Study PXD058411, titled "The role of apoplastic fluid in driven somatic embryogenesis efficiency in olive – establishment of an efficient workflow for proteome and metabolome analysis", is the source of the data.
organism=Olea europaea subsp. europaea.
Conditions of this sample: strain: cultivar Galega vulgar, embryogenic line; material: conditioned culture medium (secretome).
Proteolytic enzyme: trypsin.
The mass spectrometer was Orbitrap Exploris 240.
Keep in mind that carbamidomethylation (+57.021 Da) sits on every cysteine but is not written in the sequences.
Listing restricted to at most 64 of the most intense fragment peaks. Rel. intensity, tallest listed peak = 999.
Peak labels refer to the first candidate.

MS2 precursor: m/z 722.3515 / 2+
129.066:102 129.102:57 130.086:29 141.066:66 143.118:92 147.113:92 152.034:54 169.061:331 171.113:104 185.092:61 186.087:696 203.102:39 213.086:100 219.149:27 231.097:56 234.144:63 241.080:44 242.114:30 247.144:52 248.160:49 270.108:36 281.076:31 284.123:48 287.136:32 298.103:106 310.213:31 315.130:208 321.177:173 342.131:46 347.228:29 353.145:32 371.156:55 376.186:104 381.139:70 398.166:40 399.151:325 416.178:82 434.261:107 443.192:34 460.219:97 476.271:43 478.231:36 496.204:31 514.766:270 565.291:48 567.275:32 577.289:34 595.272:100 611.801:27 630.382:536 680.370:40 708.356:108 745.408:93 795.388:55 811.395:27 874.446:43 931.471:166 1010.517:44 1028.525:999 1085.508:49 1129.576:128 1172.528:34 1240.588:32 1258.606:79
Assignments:
147.113 → y1 +K
234.144 → y2 +S
321.177 → y3 +S
434.261 → y4 +L
630.382 → y6 +PV
745.408 → y7 +D
874.446 → y8 +E
931.471 → y9 +G
1028.525 → y10 +P
514.766 → y10++
1129.576 → y11 +T
565.291 → y11++
1258.606 → y12 +E
186.087 → b2 +GQ
315.130 → b3 +E
416.178 → b4 +T
129.102 → y1-H2O
130.086 → y1-NH3
1010.517 → y10-H2O
169.061 → b2-NH3
298.103 → b3-NH3
398.166 → b4-H2O
399.151 → b4-NH3
496.204 → b5-NH3
287.136 → a3
185.092 → int(DP-CO)
203.102 → int(ET-CO)
213.086 → int(DP)
231.097 → int(ET)
284.123 → int(PGE)
310.213 → int(PVL)
342.131 → int(EDP)
595.272 → int(PGEDPV)
Top candidate: GQETPGEDPVLSSK
Probability: 99%
Mods: none
Calculated mass: 1442.6889 Da
Bond coverage: 11 of 13
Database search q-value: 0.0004
Neutral mass: 1442.688 Da
Order taken from the database: G1-Q2, P9-V10